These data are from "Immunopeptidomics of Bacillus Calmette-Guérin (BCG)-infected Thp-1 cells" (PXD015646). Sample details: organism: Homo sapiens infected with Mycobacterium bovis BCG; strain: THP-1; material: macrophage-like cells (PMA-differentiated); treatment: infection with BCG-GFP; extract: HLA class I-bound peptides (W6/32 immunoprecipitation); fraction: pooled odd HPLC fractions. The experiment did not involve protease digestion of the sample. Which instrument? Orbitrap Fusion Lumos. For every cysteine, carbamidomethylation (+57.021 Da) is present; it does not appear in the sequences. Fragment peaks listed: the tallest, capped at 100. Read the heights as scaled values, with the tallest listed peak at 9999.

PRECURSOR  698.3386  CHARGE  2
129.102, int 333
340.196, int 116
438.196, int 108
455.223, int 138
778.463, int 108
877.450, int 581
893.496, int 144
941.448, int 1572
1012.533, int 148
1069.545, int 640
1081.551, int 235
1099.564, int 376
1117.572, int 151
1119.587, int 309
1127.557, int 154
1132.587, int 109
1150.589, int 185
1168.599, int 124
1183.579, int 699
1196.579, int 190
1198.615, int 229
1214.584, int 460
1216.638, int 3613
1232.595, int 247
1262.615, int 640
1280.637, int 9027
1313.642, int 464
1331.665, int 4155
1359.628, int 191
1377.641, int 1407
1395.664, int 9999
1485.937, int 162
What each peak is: 941.45 [y8], 1069.55 [y9], 1183.58 [y10], 1280.64 [y11], 455.22 [b4], 893.50 [b8], 1127.56 [b10], 1214.58 [b11], 877.45 [y8-CH4SO], 1119.59 [y10-CH4SO], 1216.64 [y11-CH4SO], 1262.62 [y11-H2O], 438.20 [b4-NH3], 1150.59 [b11-CH4SO], 1196.58 [b11-H2O], 1099.56 [a10], 1395.66 [precursor], 340.20 [internal-PNK]
Candidate: DPNKPRGKM[Oxidation]SSY 0.99
Modified residues: oxidation on M9
Calculated mass: 1394.6612 Da
Matched intensity: 78%
Cleavages seen: 7 of 11
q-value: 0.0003
Protein match: High mobility group protein B2 (HMGB2, P26583)
Observed mass: 1394.663 Da
Residues the ladder does not order: P5-K8, M9-S10